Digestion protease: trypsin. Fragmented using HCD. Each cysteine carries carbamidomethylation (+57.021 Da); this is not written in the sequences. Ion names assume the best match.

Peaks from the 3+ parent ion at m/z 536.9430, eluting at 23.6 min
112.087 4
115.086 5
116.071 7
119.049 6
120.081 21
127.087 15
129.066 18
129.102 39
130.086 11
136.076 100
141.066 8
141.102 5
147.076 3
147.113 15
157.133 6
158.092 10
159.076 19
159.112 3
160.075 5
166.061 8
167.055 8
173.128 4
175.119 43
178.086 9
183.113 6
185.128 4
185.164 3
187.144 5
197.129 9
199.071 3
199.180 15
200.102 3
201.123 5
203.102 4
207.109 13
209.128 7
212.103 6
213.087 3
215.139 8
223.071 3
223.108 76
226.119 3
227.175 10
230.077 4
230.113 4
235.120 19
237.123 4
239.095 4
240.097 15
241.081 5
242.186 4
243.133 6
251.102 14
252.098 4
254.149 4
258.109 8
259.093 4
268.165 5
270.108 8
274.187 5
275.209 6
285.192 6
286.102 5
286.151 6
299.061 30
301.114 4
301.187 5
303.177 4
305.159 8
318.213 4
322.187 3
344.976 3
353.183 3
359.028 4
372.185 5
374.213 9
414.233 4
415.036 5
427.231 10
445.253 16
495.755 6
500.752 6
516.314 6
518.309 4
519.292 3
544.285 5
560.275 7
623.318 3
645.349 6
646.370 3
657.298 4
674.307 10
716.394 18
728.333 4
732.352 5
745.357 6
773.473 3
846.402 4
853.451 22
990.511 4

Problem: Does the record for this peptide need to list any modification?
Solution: No modification to report.

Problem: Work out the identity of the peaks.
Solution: [(112.087, "imm(R-NH3)"), (136.076, "imm(Y)"), (158.092, "y1-NH3+"), (175.119, "y1+"), (223.108, "a2+"), (251.102, "b2+"), (286.151, "y2-H2O+"), (427.231, "y7++"), (495.755, "y8++"), (516.314, "y4+"), (544.285, "y9++"), (623.318, "y11++"), (645.349, "y5+"), (716.394, "y6+"), (853.451, "y7+"), (990.511, "y8+")]

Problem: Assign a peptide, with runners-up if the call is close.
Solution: SYLSAPHHAELVER
Chance of being right: 99%

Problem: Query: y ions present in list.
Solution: y1, y4, y5, y6, y7, y8, y9 and y11.

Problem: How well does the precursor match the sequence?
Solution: We calculate m/z 536.9425, so the error is +1.0 ppm.